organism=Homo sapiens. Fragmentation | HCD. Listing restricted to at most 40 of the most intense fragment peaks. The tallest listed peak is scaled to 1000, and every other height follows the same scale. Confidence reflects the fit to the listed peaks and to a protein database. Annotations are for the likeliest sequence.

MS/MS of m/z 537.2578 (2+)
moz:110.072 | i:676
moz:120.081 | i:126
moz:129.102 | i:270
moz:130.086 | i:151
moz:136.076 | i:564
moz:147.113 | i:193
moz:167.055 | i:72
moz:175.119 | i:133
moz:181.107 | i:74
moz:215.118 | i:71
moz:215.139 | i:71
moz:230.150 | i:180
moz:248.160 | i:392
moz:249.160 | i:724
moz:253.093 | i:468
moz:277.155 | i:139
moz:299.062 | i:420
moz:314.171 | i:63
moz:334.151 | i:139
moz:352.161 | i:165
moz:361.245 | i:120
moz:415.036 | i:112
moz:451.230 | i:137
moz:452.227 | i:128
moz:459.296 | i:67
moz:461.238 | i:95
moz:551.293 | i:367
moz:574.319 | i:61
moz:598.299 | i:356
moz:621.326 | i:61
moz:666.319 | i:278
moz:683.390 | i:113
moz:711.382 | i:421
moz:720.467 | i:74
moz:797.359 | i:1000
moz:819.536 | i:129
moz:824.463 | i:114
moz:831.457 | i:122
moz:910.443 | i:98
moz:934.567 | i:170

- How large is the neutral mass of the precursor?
  Applying (m/z − 1.00728) × 2 yields 1072.501 Da.

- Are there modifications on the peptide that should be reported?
  None.

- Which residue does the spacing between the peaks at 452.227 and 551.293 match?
  Delta = 99.066; match: valine (V) (residue mass 99.068).

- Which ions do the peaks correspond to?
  {"136.076": "Imm-Y", "175.119": "y1", "249.160": "a2", "277.155": "b2", "452.227": "y3", "551.293": "y4", "666.319": "y5", "797.359": "y6", "910.443": "y7"}

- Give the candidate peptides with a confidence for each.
  YIMDVYNR, probability 0.99

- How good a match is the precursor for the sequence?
  Calculated m/z: 537.2579; error: -0.1 ppm.

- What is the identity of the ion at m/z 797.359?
  The peak at m/z 797.359 comes from y6, that is, the last 6 residues (MDVYNR), charge 1+.